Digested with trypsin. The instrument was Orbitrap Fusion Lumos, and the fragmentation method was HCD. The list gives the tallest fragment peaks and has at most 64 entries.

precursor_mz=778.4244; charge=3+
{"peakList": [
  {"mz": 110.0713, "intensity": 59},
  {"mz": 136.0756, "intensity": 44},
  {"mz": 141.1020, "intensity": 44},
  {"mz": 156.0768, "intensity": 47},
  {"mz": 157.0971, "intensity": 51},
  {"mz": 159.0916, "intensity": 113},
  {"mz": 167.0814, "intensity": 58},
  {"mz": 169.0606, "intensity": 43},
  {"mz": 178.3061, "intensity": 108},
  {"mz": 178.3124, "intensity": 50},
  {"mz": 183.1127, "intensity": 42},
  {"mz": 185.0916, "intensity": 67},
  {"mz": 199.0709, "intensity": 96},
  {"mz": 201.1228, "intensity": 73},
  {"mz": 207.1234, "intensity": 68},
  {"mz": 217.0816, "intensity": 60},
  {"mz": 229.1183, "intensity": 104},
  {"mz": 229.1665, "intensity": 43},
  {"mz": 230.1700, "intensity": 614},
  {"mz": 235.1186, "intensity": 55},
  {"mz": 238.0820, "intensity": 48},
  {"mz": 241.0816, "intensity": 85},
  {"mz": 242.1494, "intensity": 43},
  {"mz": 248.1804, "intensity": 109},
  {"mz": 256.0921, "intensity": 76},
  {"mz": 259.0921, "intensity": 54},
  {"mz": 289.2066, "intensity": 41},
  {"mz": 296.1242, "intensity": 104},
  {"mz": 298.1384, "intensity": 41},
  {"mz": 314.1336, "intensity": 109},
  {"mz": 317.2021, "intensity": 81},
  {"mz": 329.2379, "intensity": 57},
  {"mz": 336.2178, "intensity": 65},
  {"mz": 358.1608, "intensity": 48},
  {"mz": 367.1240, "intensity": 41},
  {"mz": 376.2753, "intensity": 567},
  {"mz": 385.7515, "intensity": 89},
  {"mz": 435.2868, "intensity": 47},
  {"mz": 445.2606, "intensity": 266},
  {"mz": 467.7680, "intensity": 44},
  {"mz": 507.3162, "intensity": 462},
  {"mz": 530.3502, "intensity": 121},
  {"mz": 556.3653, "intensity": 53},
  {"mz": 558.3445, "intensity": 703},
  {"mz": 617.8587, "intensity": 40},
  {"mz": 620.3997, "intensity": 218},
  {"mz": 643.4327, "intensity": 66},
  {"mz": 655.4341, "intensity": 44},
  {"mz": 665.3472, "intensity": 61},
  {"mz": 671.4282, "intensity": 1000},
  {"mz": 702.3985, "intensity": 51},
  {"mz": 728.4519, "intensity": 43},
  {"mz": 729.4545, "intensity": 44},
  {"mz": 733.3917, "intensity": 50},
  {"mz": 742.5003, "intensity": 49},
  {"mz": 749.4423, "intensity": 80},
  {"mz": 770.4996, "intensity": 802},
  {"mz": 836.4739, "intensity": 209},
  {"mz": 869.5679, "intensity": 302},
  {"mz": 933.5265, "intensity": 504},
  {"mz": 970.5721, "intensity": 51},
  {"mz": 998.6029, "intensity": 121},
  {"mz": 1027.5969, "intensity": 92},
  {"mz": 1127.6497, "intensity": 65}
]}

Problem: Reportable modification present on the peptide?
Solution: Yes, this peptide carries a TMT 6/10/11-plex tag on the N-terminus and a TMT 6/10/11-plex tag on K17.

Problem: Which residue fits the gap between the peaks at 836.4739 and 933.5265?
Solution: Gap of 97.0526 observed, consistent with residue mass 97.0528 for proline (P).

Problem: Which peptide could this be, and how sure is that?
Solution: [TMT6plex]-SQLIVVEEGSEPSELMK[TMT6plex], 99%

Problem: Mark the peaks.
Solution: b4 671.4282, b5 770.4996, b3 558.3445, intact tag 230.1700, y1 376.2753, y6 933.5265, y2 507.3162, b6 869.5679, b2 445.2606, y3 620.3997, y5 836.4739, b7 998.6029, a3 530.3502, internal-SEP 314.1336, internal-VE 229.1183, internal-SEP-H2O 296.1242, internal-SE-H2O 199.0709, internal-EE-H2O 241.0816, b1 317.2021, y4 749.4423, internal-VE-CO 201.1228, internal-PS 185.0916, a4 643.4327, b8 1127.6497, internal-SE 217.0816, internal-PS-H2O 167.0814, internal-EE 259.0921, internal-PS-CO 157.0971, a5 742.5003, internal-VEE 358.1608, internal-QL 242.1494, a1 289.2066